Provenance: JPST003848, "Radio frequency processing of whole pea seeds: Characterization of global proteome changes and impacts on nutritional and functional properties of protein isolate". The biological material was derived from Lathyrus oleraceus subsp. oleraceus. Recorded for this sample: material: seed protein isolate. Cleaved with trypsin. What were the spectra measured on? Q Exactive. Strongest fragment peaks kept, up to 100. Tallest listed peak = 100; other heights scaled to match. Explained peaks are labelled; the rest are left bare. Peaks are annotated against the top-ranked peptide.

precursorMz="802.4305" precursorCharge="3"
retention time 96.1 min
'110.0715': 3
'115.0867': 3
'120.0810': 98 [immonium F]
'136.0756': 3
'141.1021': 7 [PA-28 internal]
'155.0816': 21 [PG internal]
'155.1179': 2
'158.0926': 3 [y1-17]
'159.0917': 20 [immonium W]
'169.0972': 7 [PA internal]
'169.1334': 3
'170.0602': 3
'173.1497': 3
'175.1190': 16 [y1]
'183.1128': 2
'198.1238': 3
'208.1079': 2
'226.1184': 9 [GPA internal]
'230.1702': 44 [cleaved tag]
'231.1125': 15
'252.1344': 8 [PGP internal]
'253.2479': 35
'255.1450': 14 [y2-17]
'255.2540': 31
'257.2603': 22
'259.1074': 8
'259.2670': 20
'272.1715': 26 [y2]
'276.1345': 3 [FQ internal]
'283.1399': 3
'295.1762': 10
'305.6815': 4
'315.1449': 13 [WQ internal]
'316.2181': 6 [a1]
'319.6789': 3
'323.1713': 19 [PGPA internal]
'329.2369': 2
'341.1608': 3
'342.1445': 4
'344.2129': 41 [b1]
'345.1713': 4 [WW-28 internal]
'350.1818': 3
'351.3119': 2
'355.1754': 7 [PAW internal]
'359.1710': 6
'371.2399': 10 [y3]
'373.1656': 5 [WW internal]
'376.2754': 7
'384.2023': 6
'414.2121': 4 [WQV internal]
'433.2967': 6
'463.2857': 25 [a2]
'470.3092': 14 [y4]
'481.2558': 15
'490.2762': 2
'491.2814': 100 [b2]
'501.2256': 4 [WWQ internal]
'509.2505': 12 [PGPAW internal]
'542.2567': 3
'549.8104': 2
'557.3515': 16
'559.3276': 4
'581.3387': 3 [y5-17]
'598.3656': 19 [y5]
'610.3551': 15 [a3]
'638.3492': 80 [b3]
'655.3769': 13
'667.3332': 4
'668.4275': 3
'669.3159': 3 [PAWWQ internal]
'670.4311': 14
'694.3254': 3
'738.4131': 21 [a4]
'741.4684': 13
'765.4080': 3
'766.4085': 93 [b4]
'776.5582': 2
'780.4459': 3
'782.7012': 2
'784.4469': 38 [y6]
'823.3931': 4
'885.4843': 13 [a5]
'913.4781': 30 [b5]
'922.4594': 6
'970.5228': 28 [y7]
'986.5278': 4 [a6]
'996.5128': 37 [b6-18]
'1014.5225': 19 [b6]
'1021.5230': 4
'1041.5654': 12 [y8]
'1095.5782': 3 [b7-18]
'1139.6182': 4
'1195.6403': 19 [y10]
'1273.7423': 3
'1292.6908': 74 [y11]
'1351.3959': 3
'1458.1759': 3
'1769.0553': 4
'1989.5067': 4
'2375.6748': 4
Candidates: {"(tmt)-NFFQFTVPGPAWWQVVPR": 0.99}
PTMs: a TMT 6/10/11-plex tag on the N-terminus; Chemical formula: C116[13C]4H166N27[15N]O25; Calculated mass: 2404.2683 Da; Matched intensity: 75%; Bond coverage: 16 of 17